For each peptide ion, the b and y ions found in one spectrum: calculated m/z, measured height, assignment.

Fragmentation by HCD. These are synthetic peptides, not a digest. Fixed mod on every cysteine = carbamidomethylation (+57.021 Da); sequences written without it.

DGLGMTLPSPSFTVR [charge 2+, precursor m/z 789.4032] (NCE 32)
(175.119, 4) "y1"
(286.140, 4) "b3"
(343.161, 7) "b4"
(375.235, 1) "y3"
(445.740, 1) "y8^2"
(474.202, 2) "b5"
(575.249, 4) "b6"
(688.333, 3) "b7"
(706.388, 5) "y6"
(793.420, 4) "y7"
(890.473, 100) "y8"
(1003.557, 15) "y9"
(1104.605, 20) "y10"
(1235.645, 3) "y11"
(1292.667, 5) "y12"

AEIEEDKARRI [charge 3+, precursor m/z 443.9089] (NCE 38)
(201.087, 27) "b2"
(288.203, 5) "y2"
(322.222, 52) "y5^2"
(379.735, 12) "y6^2"
(444.257, 14) "y7^2"
(508.778, 100) "y8^2"
(565.320, 38) "y9^2"
(629.841, 11) "y10^2"

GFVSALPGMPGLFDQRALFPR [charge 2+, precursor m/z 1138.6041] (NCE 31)
(175.119, 10) "y1"
(205.097, 12) "b2"
(272.172, 18) "y2"
(304.166, 11) "b3"
(391.198, 9) "b4"
(419.240, 8) "y3"
(462.235, 21) "b5"
(575.319, 16) "b6"
(603.361, 8) "y5"
(708.891, 20) "y12^2"
(729.393, 7) "b8"
(851.448, 37) "y15^2"
(860.433, 10) "b9"
(887.521, 100) "y7"
(907.990, 14) "y16^2"
(943.509, 5) "y17^2"
(987.025, 7) "y18^2"
(1036.559, 9) "y19^2"
(1416.775, 14) "y12"
(1701.889, 23) "y15"

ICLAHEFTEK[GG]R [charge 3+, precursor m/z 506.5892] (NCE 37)
(175.119, 21) "y1"
(274.122, 35) "b2"
(298.155, 3) "b5^2"
(362.676, 1) "b6^2"
(387.206, 4) "b3"
(417.257, 37) "y2"
(458.243, 2) "b4"
(530.762, 57) "y7^2"
(546.299, 15) "y3"
(566.281, 18) "y8^2"
(595.302, 3) "b5"
(622.823, 9) "y9^2"
(647.347, 45) "y4"
(702.838, 29) "y10^2"
(724.345, 3) "b6"
(794.416, 91) "y5"
(923.458, 100) "y6"
(1060.517, 35) "y7"
(1131.554, 28) "y8"
(1244.638, 2) "y9"

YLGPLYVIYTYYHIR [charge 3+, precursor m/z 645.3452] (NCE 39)
(175.119, 31) "y1"
(213.135, 3) "y3^2"
(277.155, 30) "b2"
(288.203, 13) "y2"
(425.262, 19) "y3"
(426.722, 4) "y6^2"
(431.229, 15) "b4"
(508.253, 4) "y7^2"
(544.313, 6) "b5"
(588.325, 29) "y4"
(707.376, 6) "b6"
(751.389, 36) "y5"
(752.403, 12) "y11^2"
(806.445, 5) "b7"
(852.436, 63) "y6"
(1015.500, 100) "y7"
(1128.584, 85) "y8"
(1227.652, 54) "y9"
(1390.715, 25) "y10"
(1503.799, 7) "y11"

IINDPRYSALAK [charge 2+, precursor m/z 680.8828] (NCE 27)
(147.113, 26) "y1"
(218.150, 29) "y2"
(227.175, 24) "b2"
(331.234, 6) "y3"
(341.218, 5) "b3"
(402.271, 2) "y4"
(453.264, 100) "y8^2"
(456.245, 36) "b4"
(515.769, 7) "b9^2"
(567.799, 15) "y10^2"
(572.311, 6) "b10^2"
(607.830, 2) "b11^2"
(624.341, 17) "y11^2"
(652.366, 5) "y6"
(709.399, 2) "b6"
(872.462, 2) "b7"
(905.520, 81) "y8"
(959.495, 5) "b8"
(1020.547, 4) "y9"
(1030.532, 21) "b9"
(1134.590, 25) "y10"
(1143.616, 39) "b10"
(1214.653, 38) "b11"
(1247.674, 2) "y11"

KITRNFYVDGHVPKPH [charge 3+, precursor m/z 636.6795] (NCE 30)
(156.077, 41) "y1"
(253.130, 100) "y2"
(357.706, 14) "y6^2"
(380.727, 2) "b6^2"
(381.224, 6) "y3"
(386.217, 23) "y7^2"
(443.730, 8) "y8^2"
(462.259, 12) "b7^2"
(478.277, 86) "y4"
(493.264, 3) "y9^2"
(511.793, 7) "b8^2"
(569.306, 12) "b9^2"
(577.346, 23) "y5"
(597.817, 5) "b10^2"
(666.346, 73) "b11^2"
(714.405, 4) "y6"
(715.881, 45) "b12^2"
(760.446, 4) "b6"
(764.407, 1) "b13^2"
(771.426, 8) "y7"
(828.454, 11) "b14^2"
(833.926, 8) "y14^2"
(876.981, 8) "b15^2"
(886.453, 23) "y8"
(890.468, 5) "y15^2"
(923.510, 6) "b7"
(985.521, 4) "y9"
(1022.578, 6) "b8"
(1137.605, 20) "b9"
(1194.627, 14) "b10"
(1331.686, 2) "b11"
(1430.754, 5) "b12"

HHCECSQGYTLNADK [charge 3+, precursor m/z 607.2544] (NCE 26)
(147.113, 7) "y1"
(262.140, 9) "y2"
(275.125, 11) "b2"
(282.603, 4) "b4^2"
(333.177, 7) "y3"
(362.618, 31) "b5^2"
(406.134, 18) "b6^2"
(412.711, 4) "y7^2"
(447.220, 18) "y4"
(470.163, 42) "b7^2"
(498.674, 42) "b8^2"
(505.251, 4) "y9^2"
(560.304, 22) "y5"
(564.198, 16) "b4"
(580.206, 11) "b9^2"
(630.730, 9) "b10^2"
(661.352, 62) "y6"
(724.229, 16) "b5"
(811.261, 16) "b6"
(824.415, 27) "y7"
(881.436, 100) "y8"
(939.320, 11) "b7"
(996.341, 11) "b8"
(1009.495, 9) "y9"
(1096.527, 4) "y10"

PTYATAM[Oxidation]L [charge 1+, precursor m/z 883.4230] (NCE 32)
(199.108, 56) "b2"
(279.137, 66) "y2"
(350.174, 23) "y3"
(362.171, 87) "b3"
(433.208, 100) "b4"
(451.222, 16) "y4"
(522.259, 9) "y5"
(534.256, 44) "b5"
(605.293, 42) "b6"
(685.323, 7) "y6"
(752.328, 12) "b7"
(786.370, 2) "y7"

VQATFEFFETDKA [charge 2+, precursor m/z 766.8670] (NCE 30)
(218.150, 37) "y2"
(228.134, 17) "b2"
(299.171, 67) "b3"
(333.177, 26) "y3"
(400.219, 32) "b4"
(434.225, 60) "y4"
(547.287, 4) "b5"
(563.267, 52) "y5"
(676.330, 6) "b6"
(710.336, 62) "y6"
(722.343, 8) "b12^2"
(823.398, 4) "b7"
(857.404, 77) "y7"
(986.447, 67) "y8"
(1133.515, 72) "y9"
(1234.563, 100) "y10"

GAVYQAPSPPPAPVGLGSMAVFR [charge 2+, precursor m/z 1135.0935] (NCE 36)
(175.119, 12) "y1"
(228.134, 45) "b3"
(391.198, 15) "b4"
(492.293, 8) "y4"
(519.256, 7) "b5"
(567.310, 15) "y11^2"
(590.293, 11) "b6"
(602.829, 5) "y12^2"
(623.333, 6) "y5"
(699.882, 100) "y14^2"
(748.408, 37) "y15^2"
(767.387, 19) "y7"
(880.471, 7) "y8"
(937.492, 23) "y9"
(1036.561, 5) "y10"
(1133.614, 63) "y11"
(1301.703, 55) "y13"
(1398.756, 54) "y14"
(1495.809, 79) "y15"
(1582.841, 13) "y16"
(1679.894, 97) "y17"
(1750.931, 16) "y18"

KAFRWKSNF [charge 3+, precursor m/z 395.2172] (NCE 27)
(166.086, 40) "y1"
(280.129, 3) "y2"
(367.161, 2) "y3"
(409.245, 3) "b6^2"
(419.222, 3) "y6^2"
(452.761, 8) "b7^2"
(492.756, 34) "y7^2"
(495.256, 1) "y4"
(509.783, 13) "b8^2"
(528.275, 100) "y8^2"
(681.336, 1) "y5"
(689.388, 13) "b5"
(817.483, 1) "b6"
(837.437, 2) "y6"

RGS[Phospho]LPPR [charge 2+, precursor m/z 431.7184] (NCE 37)
(175.119, 100) "y1"
(214.130, 10) "b2"
(272.172, 16) "y2"
(369.224, 64) "y3"
(482.309, 34) "y4"